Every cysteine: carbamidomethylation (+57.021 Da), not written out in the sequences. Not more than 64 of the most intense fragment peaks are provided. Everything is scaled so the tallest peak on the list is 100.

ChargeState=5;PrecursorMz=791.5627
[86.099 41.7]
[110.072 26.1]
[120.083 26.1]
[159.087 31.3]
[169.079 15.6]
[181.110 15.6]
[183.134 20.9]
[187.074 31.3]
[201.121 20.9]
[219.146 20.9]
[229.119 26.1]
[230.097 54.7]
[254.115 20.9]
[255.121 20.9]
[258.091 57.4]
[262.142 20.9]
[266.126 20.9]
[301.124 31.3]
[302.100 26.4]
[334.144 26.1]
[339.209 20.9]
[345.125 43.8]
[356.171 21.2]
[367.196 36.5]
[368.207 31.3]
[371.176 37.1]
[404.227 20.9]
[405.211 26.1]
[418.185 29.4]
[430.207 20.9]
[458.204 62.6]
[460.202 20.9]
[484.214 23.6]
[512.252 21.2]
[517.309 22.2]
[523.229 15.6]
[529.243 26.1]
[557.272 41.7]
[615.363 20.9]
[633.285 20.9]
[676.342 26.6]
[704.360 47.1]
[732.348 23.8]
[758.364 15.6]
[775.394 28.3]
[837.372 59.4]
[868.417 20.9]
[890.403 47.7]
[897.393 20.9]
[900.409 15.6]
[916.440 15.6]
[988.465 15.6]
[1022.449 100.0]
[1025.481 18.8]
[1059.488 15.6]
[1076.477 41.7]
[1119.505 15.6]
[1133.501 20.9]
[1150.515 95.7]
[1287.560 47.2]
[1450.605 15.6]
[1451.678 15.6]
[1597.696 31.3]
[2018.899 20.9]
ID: SPCIVFADADLDNAVEFAHQGVFYHQGQCCIAASR
Confidence in the match: fairly high
Modified residues: only the fixed ones; Molecular formula: C171H253N49O54S3; Theoretical neutral mass: 3952.7720 Da; Precursor mass error: +1.3 ppm; Bonds covered: 15 of 34; From protein: Aldehyde dehydrogenase 1A1 (ALDH1A1, P48644); Residues: 274-308; Taxon: Bos taurus; Observed mass: 3952.777 Da; Order taken from the database: S1-C3, F6-A7, A9-D10, L11-A18, H19-V22, G27-Q28, A32-R35
Matched peaks:
[86.099 41.7] = n/a
[110.072 26.1] = Imm-H
[120.083 26.1] = Imm-F
[159.087 31.3] = n/a
[169.079 15.6] = n/a
[181.110 15.6] = n/a
[183.134 20.9] = n/a
[187.074 31.3] = n/a
[201.121 20.9] = n/a
[219.146 20.9] = n/a
[229.119 26.1] = int DL
[230.097 54.7] = int PC-28
[254.115 20.9] = n/a
[255.121 20.9] = n/a
[258.091 57.4] = int PC
[262.142 20.9] = n/a
[266.126 20.9] = int HQ
[301.124 31.3] = n/a
[302.100 26.4] = int DAD
[334.144 26.1] = n/a
[339.209 20.9] = n/a
[345.125 43.8] = b3
[356.171 21.2] = int FAH
[367.196 36.5] = n/a
[368.207 31.3] = n/a
[371.176 37.1] = int PCI
[404.227 20.9] = y4
[405.211 26.1] = n/a
[418.185 29.4] = n/a
[430.207 20.9] = n/a
[458.204 62.6] = b4
[460.202 20.9] = n/a
[484.214 23.6] = y12^3
[512.252 21.2] = n/a
[517.309 22.2] = y5
[523.229 15.6] = n/a
[529.243 26.1] = n/a
[557.272 41.7] = b5
[615.363 20.9] = n/a
[633.285 20.9] = n/a
[676.342 26.6] = n/a
[704.360 47.1] = n/a
[732.348 23.8] = n/a
[758.364 15.6] = n/a
[775.394 28.3] = b7
[837.372 59.4] = y7
[868.417 20.9] = n/a
[890.403 47.7] = b8
[897.393 20.9] = n/a
[900.409 15.6] = n/a
[916.440 15.6] = n/a
[988.465 15.6] = n/a
[1022.449 100.0] = y9
[1025.481 18.8] = n/a
[1059.488 15.6] = n/a
[1076.477 41.7] = b10
[1119.505 15.6] = n/a
[1133.501 20.9] = y10-17
[1150.515 95.7] = y10
[1287.560 47.2] = y11
[1450.605 15.6] = y12
[1451.678 15.6] = n/a
[1597.696 31.3] = y13
[2018.899 20.9] = y17

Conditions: The sample originates from Bos taurus. Protein cleavage by trypsin. Instrument for these spectra: TripleTOF 5600.